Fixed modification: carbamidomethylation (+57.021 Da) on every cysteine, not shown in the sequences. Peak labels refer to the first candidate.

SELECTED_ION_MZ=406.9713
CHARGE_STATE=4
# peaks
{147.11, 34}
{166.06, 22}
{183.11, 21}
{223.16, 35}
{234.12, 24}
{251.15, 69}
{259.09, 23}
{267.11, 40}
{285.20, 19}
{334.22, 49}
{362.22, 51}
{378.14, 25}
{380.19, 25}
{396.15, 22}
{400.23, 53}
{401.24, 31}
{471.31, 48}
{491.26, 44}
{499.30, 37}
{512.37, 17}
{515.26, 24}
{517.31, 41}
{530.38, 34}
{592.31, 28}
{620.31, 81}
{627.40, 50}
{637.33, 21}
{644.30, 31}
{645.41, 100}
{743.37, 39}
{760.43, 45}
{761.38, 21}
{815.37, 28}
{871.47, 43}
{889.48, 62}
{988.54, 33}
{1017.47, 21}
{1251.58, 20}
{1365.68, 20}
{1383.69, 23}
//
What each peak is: 147.11 [y1], 530.38 [y4], 645.41 [y5], 760.43 [y6], 889.48 [y7], 988.54 [y8], 1383.69 [y11], 637.33 [b5], 512.37 [y4-H2O], 627.40 [y5-H2O], 871.47 [y7-H2O], 1365.68 [y11-H2O], 362.22 [b3-NH3], 491.26 [b4-NH3], 620.31 [b5-NH3], 223.16 [int(LH-CO)], 251.15 [int(LH)], 259.09 [int(EE)], 267.11 [int(HE)], 285.20 [int(RK)], 378.14 [int(HEE-H2O)], 380.19 [int(LHE)], 396.15 [int(HEE)], 400.23 [int(DRK)], 499.30 [int(DRKV)], 515.26 [int(DDRK)]
Sequence: KLHEEVEDDRKVK
Confidence: almost certain, 99%
Modified residues: none | Formula: C69H117N21O24 | Theoretical neutral mass: 1623.8580 Da | Error: -1.2 ppm | Backbone bonds with an ion: 7 of 12 | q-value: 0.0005 | Protein match: Putative H/ACA ribonucleoprotein complex subunit 4 (dkc-1, O17919) | Residues: 146-158 | Residues whose order the peaks leave open: K1-L2, H3-E5, R10-V12

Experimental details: The origin of the sample is Caenorhabditis elegans. Conditions of this sample: strain: syp-4::ha(ie29); gfp::cosa-1(meIs8); genotype: HA-tagged SYP-4, GFP-tagged COSA-1; material: meiotic nuclei from germline; time: young adult (48 hours after L1); medium: peptone-enriched nematode growth medium with E. coli OP50; treatment: bait: anti-HA antibody (SYP-4::HA); extract: anti-HA immunoprecipitation, in-gel digestion. Proteins were digested with chymotrypsin.